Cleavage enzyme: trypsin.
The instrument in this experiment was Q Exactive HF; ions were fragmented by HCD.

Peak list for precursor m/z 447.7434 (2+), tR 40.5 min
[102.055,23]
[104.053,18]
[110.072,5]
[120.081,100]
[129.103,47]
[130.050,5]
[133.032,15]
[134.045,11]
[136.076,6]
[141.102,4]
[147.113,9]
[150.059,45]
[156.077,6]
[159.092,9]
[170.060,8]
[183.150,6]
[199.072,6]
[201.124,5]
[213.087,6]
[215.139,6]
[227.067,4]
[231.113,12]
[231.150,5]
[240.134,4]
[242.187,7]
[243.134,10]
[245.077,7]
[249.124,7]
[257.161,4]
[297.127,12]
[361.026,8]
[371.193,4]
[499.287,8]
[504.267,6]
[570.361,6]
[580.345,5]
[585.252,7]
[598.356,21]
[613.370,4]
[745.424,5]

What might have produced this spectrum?
KQLEVFM (fairly high, 95%)

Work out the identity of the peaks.
150.059 is y1+ | 297.127 is y2+ | 257.161 is b2+ | 499.287 is b4+ | 598.356 is b5+ | 745.424 is b6+ | 240.134 is b2-NH3+ | 580.345 is b5-H2O+ | 570.361 is a5+ | 215.139 is int. LE-CO | 243.134 is int. LE | 371.193 is int. QLE | 102.055 is immonium E | 104.053 is immonium M | 120.081 is immonium F

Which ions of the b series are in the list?
b2, b4, b5 and b6.

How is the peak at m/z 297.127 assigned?
Peak m/z 297.127 -> y2+: the last 2 residues (FM), charge 1+.